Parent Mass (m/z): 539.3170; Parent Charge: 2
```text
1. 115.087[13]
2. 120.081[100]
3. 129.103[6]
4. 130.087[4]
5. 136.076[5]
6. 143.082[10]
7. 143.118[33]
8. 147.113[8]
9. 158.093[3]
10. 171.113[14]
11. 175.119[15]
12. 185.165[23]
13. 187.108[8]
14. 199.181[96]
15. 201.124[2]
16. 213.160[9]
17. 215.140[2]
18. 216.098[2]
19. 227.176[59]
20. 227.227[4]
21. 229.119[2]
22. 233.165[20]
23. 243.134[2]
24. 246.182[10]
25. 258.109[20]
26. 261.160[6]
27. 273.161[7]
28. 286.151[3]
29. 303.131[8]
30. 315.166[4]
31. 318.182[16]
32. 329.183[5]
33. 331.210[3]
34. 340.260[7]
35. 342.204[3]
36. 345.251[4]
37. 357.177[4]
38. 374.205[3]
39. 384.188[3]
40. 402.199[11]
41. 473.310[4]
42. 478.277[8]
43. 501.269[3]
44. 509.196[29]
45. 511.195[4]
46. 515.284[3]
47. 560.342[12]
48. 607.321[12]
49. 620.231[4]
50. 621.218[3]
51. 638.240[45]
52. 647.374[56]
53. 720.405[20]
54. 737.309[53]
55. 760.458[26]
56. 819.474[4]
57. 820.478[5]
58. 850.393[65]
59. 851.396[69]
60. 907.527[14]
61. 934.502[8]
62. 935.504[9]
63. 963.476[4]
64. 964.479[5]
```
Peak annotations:
mz,ion
120.081,imm(F)
647.374,y7
143.118,a2
760.458,y8
318.182,b3
171.113,b2
907.527,y9
560.342,y6
246.182,y2
147.113,y1
303.131,SSGA internal
129.103,y1-H2O
315.166,SGAV internal
345.251,y3
473.310,y5
130.087,y1-NH3
216.098,SGA internal
Interpretation: GLFLSSGAVVK
Confidence: 0.90
Alternatives: nothing close
Modified residues: none
Molecular formula: C50H84N12O14
Calculated monoisotopic mass: 1076.6230 Da
Precursor error: -3.3 ppm
Matched intensity: 31%
Protein: Polypyrimidine tract-binding protein 1 (ptbp1a, Q503D3)
Protein positions: 515-525
Protein's organism: Danio rerio
Order not shown by the fragments: G1-L2, G7-A8

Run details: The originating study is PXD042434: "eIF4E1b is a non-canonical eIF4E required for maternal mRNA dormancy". The sample analysed here came from Danio rerio. Anti-GFP agarose immunoprecipitation from oocyte or embryo lysates, on-bead tryptic digestion; nanoLC (PepMap C18, 120 min gradient) on Orbitrap Exploris 480 or Orbitrap Eclipse with FAIMS, data-dependent acquisition. The proteins were cleaved with trypsin. Fragment ions were generated by HCD.